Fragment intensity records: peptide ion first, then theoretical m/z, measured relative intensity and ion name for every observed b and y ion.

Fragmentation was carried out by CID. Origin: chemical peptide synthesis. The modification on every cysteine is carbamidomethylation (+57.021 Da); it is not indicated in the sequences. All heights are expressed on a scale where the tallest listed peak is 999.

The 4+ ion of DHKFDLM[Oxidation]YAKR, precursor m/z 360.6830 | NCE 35
175.119	154	y1+
179.776	77	y4+++
253.093	307	b2+
264.632	154	b4++
269.161	77	y4++
303.214	307	y2+
304.825	154	y7+++
322.145	538	b5++
342.679	538	y5++
353.848	230	y8+++
374.251	154	y3+
378.687	77	b6++
381.188	154	b3+
396.546	615	y9+++
399.221	999	y6++
442.233	307	y10+++
456.734	845	y7++
528.257	77	b4+
530.268	154	y8++
537.314	230	y4+

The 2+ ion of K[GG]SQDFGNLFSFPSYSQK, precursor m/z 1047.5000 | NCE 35
330.177	20	b2+
362.203	60	y3+
458.236	30	b3+
525.267	50	y4+
545.764	20	y9++
573.263	90	b4+
612.299	40	y5+
693.328	20	b11++
709.352	999	y6+
720.331	100	b5+
777.353	40	b6+
856.420	310	y7+
882.915	10	y15++
891.396	70	b7+
926.431	20	y16++
943.452	450	y8+
974.447	20	b16++
1004.480	180	b8+
1090.520	330	y9+
1151.548	210	b9+
1203.604	150	y10+
1238.580	130	b10+
1317.647	60	y11+
1374.669	210	y12+
1385.648	430	b11+
1482.701	20	b12+
1521.737	170	y13+
1569.733	20	b13+
1636.764	60	y14+
1732.797	40	b14+
1764.823	30	y15+
1819.829	10	b15+
1851.855	20	y16+

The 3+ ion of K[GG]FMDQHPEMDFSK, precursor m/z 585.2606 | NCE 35
234.145	40	y2+
248.624	50	y4++
261.131	20	b3++
314.144	20	y5++
318.644	10	b4++
378.665	20	y6++
381.213	420	y3+
382.673	60	b5++
390.214	230	b2+
427.192	719	y7++
451.203	220	b6++
496.240	160	y4+
499.729	10	b7++
521.254	170	b3+
559.750	509	y9++
564.251	100	b8++
617.264	270	y10++
627.281	130	y5+
629.771	10	b9++
636.281	959	b4+
682.784	789	y11++
687.284	400	b10++
756.323	999	y6+
760.818	60	b11++
764.340	200	b5+
804.334	130	b12++
853.376	829	y7+
901.398	240	b6+
990.435	30	y8+

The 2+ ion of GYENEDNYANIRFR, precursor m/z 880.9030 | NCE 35
322.187	40	y2+
470.262	20	y7++
478.288	20	y3+
527.283	999	y8++
584.797	110	y9++
591.373	30	y4+
593.220	20	b5+
649.318	30	y10++
705.415	40	y5+
706.339	310	y11++
708.247	40	b6+
770.861	50	y12++
776.453	50	y6+
793.847	10	b13++
822.290	10	b7+
852.392	30	y13++
939.516	30	y7+
985.353	20	b8+
1053.559	190	y8+
1056.391	10	b9+
1168.586	10	y9+
1439.619	40	b12+
1586.687	60	b13+

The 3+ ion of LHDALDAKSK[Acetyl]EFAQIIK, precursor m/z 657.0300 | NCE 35
251.150	150	b2+
260.197	20	y2+
366.177	50	b3+
373.281	10	y3+
437.214	30	b4+
501.340	20	y4+
509.800	10	y8++
550.298	40	b5+
553.316	40	y9++
561.301	20	b10++
572.377	50	y5+
617.364	30	y10++
625.822	50	b11++
665.325	80	b6+
699.357	20	b12++
710.396	80	y12++
719.445	50	y6+
734.875	10	b13++
736.362	30	b7+
766.938	40	y13++
798.904	70	b14++
802.456	190	y14++
848.488	50	y7+
855.446	80	b15++
859.970	999	y15++
864.457	30	b8+
911.989	50	b16++
928.499	10	y16++
1018.593	20	y8+
1105.625	80	y9+

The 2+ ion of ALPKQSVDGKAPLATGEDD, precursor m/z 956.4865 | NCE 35
435.136	10	y4+
536.183	130	y5+
537.259	20	y11++
538.335	60	b5+
596.838	40	b12++
607.221	110	y6+
625.367	30	b6+
653.380	10	b13++
688.898	20	b14++
720.305	10	y7+
724.435	70	b7+
739.422	60	b15++
767.933	20	b16++
815.900	20	y16++
817.357	559	y8+
832.454	130	b17++
839.462	400	b8+
864.426	999	y17++
888.395	290	y9+
889.968	380	b18++
896.484	20	b9+
920.968	30	y18++
1016.490	40	y10+
1024.579	210	b10+
1073.511	689	y11+
1095.616	330	b11+
1188.538	180	y12+
1192.668	80	b12+
1287.606	70	y13+
1305.753	200	b13+
1374.638	150	y14+
1376.790	210	b14+
1477.837	10	b15+
1502.697	40	y15+
1630.792	10	y16+
1727.845	20	y17+

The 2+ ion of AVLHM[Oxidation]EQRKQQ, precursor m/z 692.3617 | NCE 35
275.135	47	y2+
284.197	47	b3+
403.230	109	y3+
408.720	16	y6++
421.256	47	b4+
491.250	109	b8++
550.767	94	y8++
555.298	375	b9++
559.331	31	y4+
607.309	31	y9++
619.327	999	b10++
656.843	265	y10++
816.432	47	y6+
825.392	16	b7+
981.493	546	b8+
1100.527	47	y8+
1109.588	359	b9+
1237.647	125	b10+

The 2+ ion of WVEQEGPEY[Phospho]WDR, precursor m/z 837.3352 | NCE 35
286.155	60	b2+
290.146	30	y2+
415.198	70	b3+
473.179	40	y6++
476.225	160	y3+
501.689	50	y7++
543.256	90	b4+
566.211	40	y8++
630.240	30	y9++
672.299	230	b5+
694.761	190	y10++
719.255	200	y4+
729.320	90	b6+
744.296	70	y11++
826.373	20	b7+
848.297	10	y5+
945.350	380	y6+
955.416	50	b8+
1002.372	999	y7+
1131.414	140	y8+
1198.445	80	b9+
1259.473	30	y9+
1384.525	20	b10+
1388.516	120	y10+
1487.584	20	y11+
1499.552	70	b11+

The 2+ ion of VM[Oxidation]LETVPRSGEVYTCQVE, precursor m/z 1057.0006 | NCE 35
360.195	20	b3+
489.238	90	b4+
535.218	70	y4+
590.285	40	b5+
608.306	20	b11++
636.266	70	y5+
664.301	10	y11++
689.354	120	b6+
712.827	10	y12++
739.371	20	b13++
762.362	20	y13++
786.407	10	b7+
789.895	40	b14++
799.329	170	y6+
812.885	20	y14++
869.911	40	b15++
877.407	20	y15++
898.398	90	y7+
933.940	529	b16++
942.508	130	b8+
983.474	639	b17++
1007.466	40	y17++
1027.440	60	y8+
1029.540	110	b9+
1084.462	30	y9+
1086.561	30	b10+
1171.494	40	y10+
1215.604	120	b11+
1314.672	500	b12+
1327.595	40	y11+
1424.647	999	y12+
1477.736	300	b13+
1523.716	90	y13+
1578.783	150	b14+
1624.764	80	y14+
1738.814	60	b15+
1753.806	30	y15+
1866.872	40	b16+

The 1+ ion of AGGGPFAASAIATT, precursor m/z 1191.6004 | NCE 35
487.230	43	b6+
558.267	76	b7+
629.304	163	b8+
634.341	22	y7+
716.336	65	b9+
787.373	239	b10+
852.446	22	y9+
900.457	999	b11+
949.499	54	y10+
971.495	847	b12+
1006.520	22	y11+
1063.542	43	y12+
1072.542	771	b13+

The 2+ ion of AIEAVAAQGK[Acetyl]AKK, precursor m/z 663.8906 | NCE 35
275.208	30	y2+
314.171	90	b3+
346.245	30	y3+
385.208	270	b4+
386.737	10	y7++
422.256	20	y8++
471.790	60	y9++
484.277	120	b5+
507.309	200	y10++
516.350	40	y4+
526.790	70	b11++
555.314	140	b6+
571.830	440	y11++
573.372	240	y5+
626.351	130	b7+
628.372	40	y12++
701.430	190	y6+
754.409	70	b8+
772.468	480	y7+
811.431	20	b9+
843.505	999	y8+
942.573	310	y9+
981.536	80	b10+
1013.610	140	y10+
1052.573	110	b11+
1142.653	100	y11+
1180.668	30	b12+

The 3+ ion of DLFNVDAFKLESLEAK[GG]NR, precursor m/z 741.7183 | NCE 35
229.118	70	b2+
289.162	120	y2+
301.672	20	y4++
366.193	20	y5++
376.187	80	b3+
422.735	50	y6++
466.251	90	y7++
490.230	110	b4+
525.766	10	b9++
530.773	10	y8++
531.300	420	y3+
582.308	20	b10++
587.315	60	y9++
589.298	340	b5+
602.337	619	y4+
646.830	50	b11++
651.362	120	y10++
690.346	60	b12++
704.325	490	b6+
724.896	180	y11++
731.379	460	y5+
746.888	20	b13++
760.415	150	y12++
775.362	60	b7+
811.409	110	b14++
817.928	999	y13++
844.464	110	y6+
846.928	90	b15++
867.463	360	y14++
922.430	140	b8+
924.484	589	y15++
931.496	250	y7+
967.997	70	b16++
998.018	320	y16++
1025.018	20	b17++
1050.526	40	b9+
1060.538	130	y8+
1163.609	50	b10+
1173.622	40	y9+
1292.652	70	b11+
1379.684	40	b12+
1492.768	30	b13+
1621.811	10	b14+

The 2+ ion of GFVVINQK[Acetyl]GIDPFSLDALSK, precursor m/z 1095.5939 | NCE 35
347.229	30	y3+
403.234	60	b4+
418.266	70	y4+
516.318	60	b5+
533.293	120	y5+
630.361	20	b6+
646.377	50	y6+
716.888	10	y13++
733.409	180	y7+
758.420	60	b7+
780.917	10	y14++
829.451	20	b15++
837.938	60	y15++
880.477	60	y8+
886.965	30	b16++
894.481	70	y16++
922.483	10	b17++
928.525	280	b8+
944.015	30	y17++
977.530	999	y9+
985.547	80	b9+
993.549	30	y18++
1022.541	20	b19++
1098.631	30	b10+
1205.641	120	y11+
1213.658	300	b11+
1262.663	809	y12+
1432.768	260	y13+
1457.779	80	b13+
1544.811	70	b14+
1560.827	60	y14+
1657.895	80	b15+
1674.870	220	y15+
1772.922	30	b16+
1787.954	60	y16+
1843.959	30	b17+
1957.043	60	b18+